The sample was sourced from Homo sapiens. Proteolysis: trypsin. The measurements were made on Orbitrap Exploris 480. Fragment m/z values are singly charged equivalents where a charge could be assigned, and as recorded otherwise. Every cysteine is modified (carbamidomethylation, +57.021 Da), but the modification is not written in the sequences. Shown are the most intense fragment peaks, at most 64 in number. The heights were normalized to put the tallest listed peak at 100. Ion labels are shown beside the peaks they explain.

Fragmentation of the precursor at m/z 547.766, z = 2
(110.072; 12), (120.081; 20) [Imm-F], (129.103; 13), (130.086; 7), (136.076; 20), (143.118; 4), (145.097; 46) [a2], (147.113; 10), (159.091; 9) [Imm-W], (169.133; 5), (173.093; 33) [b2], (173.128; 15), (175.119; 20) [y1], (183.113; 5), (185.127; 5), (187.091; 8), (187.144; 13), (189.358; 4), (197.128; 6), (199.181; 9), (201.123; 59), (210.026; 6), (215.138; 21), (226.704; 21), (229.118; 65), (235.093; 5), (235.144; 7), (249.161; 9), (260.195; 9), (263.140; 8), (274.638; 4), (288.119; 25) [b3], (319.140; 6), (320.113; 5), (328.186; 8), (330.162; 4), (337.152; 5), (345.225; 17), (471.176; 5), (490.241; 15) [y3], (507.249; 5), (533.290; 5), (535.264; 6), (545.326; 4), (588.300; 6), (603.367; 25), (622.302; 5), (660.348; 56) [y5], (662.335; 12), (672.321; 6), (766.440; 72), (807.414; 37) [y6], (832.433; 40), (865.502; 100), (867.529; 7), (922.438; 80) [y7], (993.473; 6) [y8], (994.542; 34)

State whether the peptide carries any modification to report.
The answer is no.

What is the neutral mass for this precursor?
(m/z − 1.00728) × 2 = 1093.517 Da.

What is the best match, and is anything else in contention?
1. TADFGIWER 0.99

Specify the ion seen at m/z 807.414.
The peak at m/z 807.414 belongs to y6, i.e. the last 6 residues (FGIWER), charge 1+.

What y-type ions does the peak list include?
y1, y3, y5, y6, y7 and y8.